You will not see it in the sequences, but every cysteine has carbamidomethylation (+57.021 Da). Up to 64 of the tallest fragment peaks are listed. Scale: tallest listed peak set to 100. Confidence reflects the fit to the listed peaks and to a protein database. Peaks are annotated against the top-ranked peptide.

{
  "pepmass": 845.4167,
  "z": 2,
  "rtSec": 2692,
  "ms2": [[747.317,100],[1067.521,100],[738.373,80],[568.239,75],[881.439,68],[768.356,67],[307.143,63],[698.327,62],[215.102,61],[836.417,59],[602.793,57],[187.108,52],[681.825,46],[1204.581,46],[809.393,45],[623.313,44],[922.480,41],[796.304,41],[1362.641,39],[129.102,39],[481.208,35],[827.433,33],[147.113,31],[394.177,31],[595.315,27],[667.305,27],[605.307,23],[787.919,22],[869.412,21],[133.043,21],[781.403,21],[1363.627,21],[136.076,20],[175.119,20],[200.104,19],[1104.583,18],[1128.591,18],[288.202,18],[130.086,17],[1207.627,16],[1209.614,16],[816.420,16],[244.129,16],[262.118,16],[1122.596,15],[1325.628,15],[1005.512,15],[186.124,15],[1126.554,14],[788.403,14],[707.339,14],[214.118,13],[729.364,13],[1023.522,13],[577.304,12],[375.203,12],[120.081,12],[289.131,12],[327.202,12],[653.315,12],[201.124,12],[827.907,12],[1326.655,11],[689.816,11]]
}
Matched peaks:
147.113	y(1) +K
307.143	y(2) +C
394.177	y(3) +S
481.208	y(4) +S
568.239	y(5) +S
667.305	y(6) +V
768.356	y(7) +T
881.439	y(8) +I
1067.521	y(9) +W
1204.581	y(10) +H
602.793	y(10)++
653.315	y(11)++ +T
1362.641	y(12) +G
681.825	y(12)++
738.373	y(13)++ +L
215.102	b(2) +DV
623.313	b(6)
809.393	b(7) +W
922.480	b(8) +I
1023.522	b(9) +T
1122.596	b(10) +V
1209.614	b(11) +S
605.307	b(11)++
129.102	y(1)-H2O
130.086	y(1)-NH3
289.131	y(2)-H2O
729.364	y(13)-H2O++
1005.512	b(9)-H2O
1104.583	b(10)-H2O
187.108	a(2)
595.315	a(6)
781.403	a(7)
836.417	parent-H2O++
201.124	int(TV)
133.043	Imm-C(cam)
Leading candidate: DVLGTHWITVSSSCK, probability 99%
Theoretical neutral mass: 1688.8192 Da
Precursor mass error: -0.2 ppm
Matched intensity: 68%
Bond coverage: 13 of 14
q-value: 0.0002
From protein: non-specific serine/threonine protein kinase (PSYICH_LOCUS4557, A0A9P0CR31)
Residues: 7440-7454
Measured neutral mass: 1688.819 Da
Stretches of unproven order: D1-V2

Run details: The origin of the sample is Psylliodes chrysocephalus. Experimental condition: material: whole body, adult females (pool of 4). The enzyme used for digestion was trypsin. Spectra were acquired by HCD fragmentation; the instrument was Q Exactive.